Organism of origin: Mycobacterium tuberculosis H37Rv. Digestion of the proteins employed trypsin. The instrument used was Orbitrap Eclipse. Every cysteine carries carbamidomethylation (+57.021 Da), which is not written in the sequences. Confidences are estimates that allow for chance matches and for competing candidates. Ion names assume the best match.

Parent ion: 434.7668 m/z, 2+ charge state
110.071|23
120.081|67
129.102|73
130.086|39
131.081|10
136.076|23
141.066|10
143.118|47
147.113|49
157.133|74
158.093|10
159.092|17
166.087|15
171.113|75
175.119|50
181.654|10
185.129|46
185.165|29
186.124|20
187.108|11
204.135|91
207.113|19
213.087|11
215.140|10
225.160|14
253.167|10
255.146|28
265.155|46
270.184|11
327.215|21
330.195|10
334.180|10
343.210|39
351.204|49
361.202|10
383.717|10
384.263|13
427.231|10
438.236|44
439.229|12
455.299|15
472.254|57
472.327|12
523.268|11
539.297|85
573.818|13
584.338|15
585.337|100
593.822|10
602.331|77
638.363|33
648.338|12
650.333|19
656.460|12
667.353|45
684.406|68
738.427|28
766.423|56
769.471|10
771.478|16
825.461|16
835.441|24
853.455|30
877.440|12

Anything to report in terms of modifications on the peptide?
No modifications to list.

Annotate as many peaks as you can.
- y5, 585.34
- a2, 157.13
- y6, 684.41
- y4, 472.25
- y1, 175.12
- b2, 185.13
- y3, 343.21
- y2-NH3, 255.15
- y1-NH3, 158.09

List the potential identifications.
ALVLEAPR, confident
Likely interfering peptide: VGLRPDQVSFGK (3+, m/z 434.91): y1 147.11, y2 204.14, b3 270.18, y3 351.20, y4 438.24, b6 638.36, b7 766.42, y8 877.44